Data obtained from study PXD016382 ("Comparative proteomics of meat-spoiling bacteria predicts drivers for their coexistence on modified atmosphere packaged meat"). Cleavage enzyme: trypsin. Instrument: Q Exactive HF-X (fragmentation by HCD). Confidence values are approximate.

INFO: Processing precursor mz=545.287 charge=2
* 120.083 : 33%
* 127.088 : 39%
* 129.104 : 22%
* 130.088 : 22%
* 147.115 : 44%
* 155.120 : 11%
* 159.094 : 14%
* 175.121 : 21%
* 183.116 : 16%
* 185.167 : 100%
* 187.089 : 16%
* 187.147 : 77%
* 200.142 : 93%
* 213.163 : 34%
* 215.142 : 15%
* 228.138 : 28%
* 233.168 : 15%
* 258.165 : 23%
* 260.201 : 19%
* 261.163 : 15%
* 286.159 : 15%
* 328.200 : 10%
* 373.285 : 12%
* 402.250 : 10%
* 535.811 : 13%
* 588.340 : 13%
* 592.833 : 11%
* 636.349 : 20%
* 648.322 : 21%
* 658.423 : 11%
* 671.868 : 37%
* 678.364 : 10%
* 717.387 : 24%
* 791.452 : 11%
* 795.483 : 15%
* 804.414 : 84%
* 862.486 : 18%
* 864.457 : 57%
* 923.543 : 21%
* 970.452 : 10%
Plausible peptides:
* VWGVMDNLR	confident, 98%
Modified residues: none | Theoretical neutral mass: 1088.5437 Da | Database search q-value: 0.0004 | Organism: Carnobacterium maltaromaticum | Observed mass: 1088.559 Da
Peak annotations: 804.41 [y7] | 258.17 [a2] | 648.32 [y5] | 175.12 [y1] | 286.16 [b2] | 159.09 [imm. W] | 402.25 [y3]